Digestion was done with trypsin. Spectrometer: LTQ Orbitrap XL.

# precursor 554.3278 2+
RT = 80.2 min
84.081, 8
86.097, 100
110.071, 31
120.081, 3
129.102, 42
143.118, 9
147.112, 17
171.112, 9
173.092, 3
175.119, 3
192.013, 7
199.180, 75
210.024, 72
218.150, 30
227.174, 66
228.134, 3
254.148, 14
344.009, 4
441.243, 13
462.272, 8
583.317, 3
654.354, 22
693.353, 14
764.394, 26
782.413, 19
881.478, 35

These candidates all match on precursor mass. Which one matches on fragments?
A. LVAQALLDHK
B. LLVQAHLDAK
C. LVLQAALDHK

Select B (LLVQAHLDAK). Looking at matched b and y ions, we get 1 for A, 8 for B and 4 for C.

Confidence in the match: 99%
Peak assignments:
immonium K-NH3: 84.081
immonium L/I: 86.097
immonium H: 110.071
y1-H2O: 129.102
y1: 147.112
a2: 199.180
y2: 218.150
b2: 227.174
int VQ: 228.134
y8++: 441.243
y5: 583.317
y6: 654.354
y7-H2O: 764.394
y7: 782.413
y8: 881.478